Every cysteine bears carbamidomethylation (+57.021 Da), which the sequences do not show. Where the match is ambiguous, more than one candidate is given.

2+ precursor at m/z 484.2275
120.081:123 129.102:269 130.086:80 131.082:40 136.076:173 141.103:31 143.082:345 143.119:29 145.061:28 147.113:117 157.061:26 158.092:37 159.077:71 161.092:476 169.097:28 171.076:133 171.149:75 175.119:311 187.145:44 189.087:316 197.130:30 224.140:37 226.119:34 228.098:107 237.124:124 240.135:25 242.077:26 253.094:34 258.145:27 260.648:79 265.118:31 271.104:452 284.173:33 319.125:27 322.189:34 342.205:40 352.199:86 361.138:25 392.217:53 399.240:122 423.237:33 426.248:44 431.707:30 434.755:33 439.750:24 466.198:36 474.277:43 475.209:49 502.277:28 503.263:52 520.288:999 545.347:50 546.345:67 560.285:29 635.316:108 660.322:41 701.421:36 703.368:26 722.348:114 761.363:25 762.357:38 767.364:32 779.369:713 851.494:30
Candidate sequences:
  STGSDPTFR - 0.99
PTMs: none
Chemical formula: C40H62N12O16
Error: -0.2 ppm
Cleavages seen: 7 of 8
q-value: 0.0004
Measured neutral mass: 966.440 Da
Cleavage: one end was not made by the enzyme
Order not fixed by the main ion series: S1-T2
Fragment ions: F immonium 120.08 | internal-TG-CO 131.08 | internal-GS 145.06 | y(1)-NH3 158.09 | internal-TG 159.08 | a(2) 161.09 | b(2)-H2O 171.08 | y(1) 175.12 | b(2) 189.09 | b(3)-H2O 228.10 | y(4)^2+ 260.65 | y(2) 322.19 | internal-TGSD 361.14 | y(3) 423.24 | y(8)-H2O^2+ 431.71 | y(4)-H2O 502.28 | y(4)-NH3 503.26 | y(4) 520.29 | y(5) 635.32 | y(6) 722.35 | y(7)-H2O 761.36 | y(7) 779.37

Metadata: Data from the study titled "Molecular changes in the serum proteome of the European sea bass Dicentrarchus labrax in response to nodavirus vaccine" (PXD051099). The sample material stems from Dicentrarchus labrax. Sample conditions: material: blood serum. Proteolytic enzyme: trypsin. Which instrument? Orbitrap Exploris 480.